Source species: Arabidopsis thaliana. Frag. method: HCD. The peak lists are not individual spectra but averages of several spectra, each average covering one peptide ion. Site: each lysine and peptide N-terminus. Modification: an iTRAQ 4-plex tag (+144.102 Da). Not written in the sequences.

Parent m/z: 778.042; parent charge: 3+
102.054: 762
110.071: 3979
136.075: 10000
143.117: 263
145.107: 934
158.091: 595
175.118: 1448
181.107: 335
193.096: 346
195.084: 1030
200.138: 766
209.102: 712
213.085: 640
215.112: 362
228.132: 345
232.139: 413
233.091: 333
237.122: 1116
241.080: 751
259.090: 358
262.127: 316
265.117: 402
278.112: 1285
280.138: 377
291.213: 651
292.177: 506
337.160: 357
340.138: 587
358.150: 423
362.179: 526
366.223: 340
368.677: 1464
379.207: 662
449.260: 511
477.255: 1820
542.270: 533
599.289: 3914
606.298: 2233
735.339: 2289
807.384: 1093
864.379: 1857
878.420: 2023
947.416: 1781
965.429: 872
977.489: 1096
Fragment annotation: 102.054 (imm E); 110.071 (imm H); 136.075 (imm Y); 145.107 (whole tag); 158.091 (y1-NH3); 175.118 (y1); 181.107 (internal-AH-CO); 195.084 (internal-HG); 200.138 (internal-NI-CO); 209.102 (internal-AH); 215.112 (y2-NH3); 228.132 (internal-NI); 232.139 (y2); 237.122 (internal-TY-CO); 241.080 (internal-EE-H2O); 259.090 (internal-EE); 265.117 (internal-TY); 278.112 (internal-YN); 280.138 (internal-AAH); 292.177 (b1); 337.160 (internal-AAHG); 358.150 (internal-HGY); 362.179 (y3-NH3); 368.677 (y6++); 379.207 (y3); 449.260 (a3); 477.255 (b3); 542.270 (y4); 599.289 (y5); 606.298 (b4); 735.339 (b5); 807.384 (y7); 864.379 (b6); 878.420 (y8); 947.416 (b7-H2O); 965.429 (b7); 977.489 (y9)
Peptide candidates:
1. FGQEEETYNIVAAHGYFGR, 99%
Chemical formula: C103[13C]3H150N27[15N]O32; Monoisotopic mass: 2331.1042 Da; Matched intensity: 93%; Source protein: Photosystem II protein D1 (psbA, P83755); Protein positions: 239-257; Protein's organism: Arabidopsis thaliana